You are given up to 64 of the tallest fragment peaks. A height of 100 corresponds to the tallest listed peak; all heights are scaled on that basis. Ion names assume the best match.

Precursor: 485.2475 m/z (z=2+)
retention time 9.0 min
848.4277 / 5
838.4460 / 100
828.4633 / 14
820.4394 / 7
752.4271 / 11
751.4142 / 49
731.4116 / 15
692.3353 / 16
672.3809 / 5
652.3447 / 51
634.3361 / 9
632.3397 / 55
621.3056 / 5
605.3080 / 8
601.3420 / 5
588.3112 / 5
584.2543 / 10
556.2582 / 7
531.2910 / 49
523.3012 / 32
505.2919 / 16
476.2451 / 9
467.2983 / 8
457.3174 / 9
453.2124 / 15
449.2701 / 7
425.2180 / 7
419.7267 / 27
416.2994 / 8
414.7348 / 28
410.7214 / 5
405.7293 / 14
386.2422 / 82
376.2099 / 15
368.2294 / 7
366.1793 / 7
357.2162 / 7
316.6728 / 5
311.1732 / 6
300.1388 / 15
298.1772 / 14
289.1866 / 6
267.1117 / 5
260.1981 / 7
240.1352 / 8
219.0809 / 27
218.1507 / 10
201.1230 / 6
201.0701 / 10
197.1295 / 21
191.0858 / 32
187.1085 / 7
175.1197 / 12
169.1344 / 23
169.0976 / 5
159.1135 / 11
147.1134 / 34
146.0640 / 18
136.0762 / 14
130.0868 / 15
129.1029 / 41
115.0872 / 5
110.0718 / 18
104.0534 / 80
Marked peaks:
  147.1134 y1
  218.1507 y2
  289.1866 y3
  386.2422 y4
  523.3012 y5
  652.3447 y6
  751.4142 y7
  376.2099 y7^2
  838.4460 y8
  419.7267 y8^2
  219.0809 b2
  584.2543 b5
  129.1029 y1-H2O
  130.0868 y1-NH3
  201.1230 y2-NH3
  368.2294 y4-H2O
  634.3361 y6-H2O
  820.4394 y8-H2O
  410.7214 y8-H2O^2
  201.0701 b2-H2O
  300.1388 b3-H2O
  191.0858 a2
  556.2582 a5
  476.2451 precursor-H2O^2
  159.1135 internal-SV-CO
  169.0976 internal-PA
  187.1085 internal-SV
  240.1352 internal-PAA
  267.1117 internal-EH
  366.1793 internal-VEH
  453.2124 internal-SVEH
  104.0534 imm. M
  110.0718 imm. H
Rank 1: MSVEHPAAK
Confidence: 0.99
Other candidates: none in contention
Formula: C41H68N12O13S; Monoisotopic mass: 968.4750 Da; Mass error: +5.7 ppm; Backbone bonds with an ion: 8 of 8; Order not fixed by the main ion series: none

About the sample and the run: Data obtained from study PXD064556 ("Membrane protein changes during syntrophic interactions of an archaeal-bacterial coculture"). The study's record names Nitratidesulfovibrio vulgaris str. Hildenborough and Methanococcus maripaludis S2. The sample: material: whole cells; medium: CCMA medium, anaerobic, 37 °C; time: stationary phase. The digest was prepared with trypsin. Measured on Orbitrap Exploris 480 (HCD).